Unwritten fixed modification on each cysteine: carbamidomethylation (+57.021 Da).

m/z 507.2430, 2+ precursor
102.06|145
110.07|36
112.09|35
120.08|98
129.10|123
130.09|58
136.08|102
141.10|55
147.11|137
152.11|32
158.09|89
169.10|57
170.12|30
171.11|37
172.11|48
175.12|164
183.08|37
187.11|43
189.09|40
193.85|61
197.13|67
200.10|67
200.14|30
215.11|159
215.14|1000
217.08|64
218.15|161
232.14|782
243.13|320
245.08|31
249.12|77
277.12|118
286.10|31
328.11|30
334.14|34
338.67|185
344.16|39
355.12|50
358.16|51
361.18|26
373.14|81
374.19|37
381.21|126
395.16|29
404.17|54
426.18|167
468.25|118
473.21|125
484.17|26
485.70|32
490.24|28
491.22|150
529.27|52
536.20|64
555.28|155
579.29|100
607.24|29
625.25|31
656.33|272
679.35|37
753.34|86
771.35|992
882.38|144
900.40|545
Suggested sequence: LQ(+0.98)DTSSYAK
Match probability: 99%
Not ruled out: none
Modifications: deamidation on Q2
Formula: C43H68N10O18
Share of listed intensity explained: 55%
Species: Homo sapiens
Measured neutral mass: 1012.471 Da
Stretches of unproven order: none
Explained peaks:
102.06|145 = unassigned
110.07|36 = unassigned
112.09|35 = unassigned
120.08|98 = unassigned
129.10|123 = y1-H2O
130.09|58 = y1-NH3
136.08|102 = imm(Y)
141.10|55 = unassigned
147.11|137 = y1
152.11|32 = unassigned
158.09|89 = unassigned
169.10|57 = unassigned
170.12|30 = unassigned
171.11|37 = unassigned
172.11|48 = unassigned
175.12|164 = unassigned
183.08|37 = unassigned
187.11|43 = unassigned
189.09|40 = internal TS
193.85|61 = unassigned
197.13|67 = unassigned
200.10|67 = unassigned
200.14|30 = y2-H2O
215.11|159 = unassigned
215.14|1000 = a2
217.08|64 = internal DT
218.15|161 = y2
232.14|782 = unassigned
243.13|320 = b2
245.08|31 = internal Q(+0.98)D
249.12|77 = unassigned
277.12|118 = unassigned
286.10|31 = unassigned
328.11|30 = unassigned
334.14|34 = unassigned
338.67|185 = unassigned
344.16|39 = unassigned
355.12|50 = unassigned
358.16|51 = b3
361.18|26 = unassigned
373.14|81 = unassigned
374.19|37 = unassigned
381.21|126 = y3
395.16|29 = unassigned
404.17|54 = unassigned
426.18|167 = unassigned
468.25|118 = y4
473.21|125 = unassigned
484.17|26 = unassigned
485.70|32 = unassigned
490.24|28 = unassigned
491.22|150 = unassigned
529.27|52 = unassigned
536.20|64 = unassigned
555.28|155 = y5
579.29|100 = unassigned
607.24|29 = unassigned
625.25|31 = unassigned
656.33|272 = y6
679.35|37 = unassigned
753.34|86 = y7-H2O
771.35|992 = y7
882.38|144 = y8-H2O
900.40|545 = y8

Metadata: The specimen is from Homo sapiens. Experimental condition: material: saliva; clinical group: healthy; fraction: 2. Protease used: trypsin. Precursors were fragmented using HCD.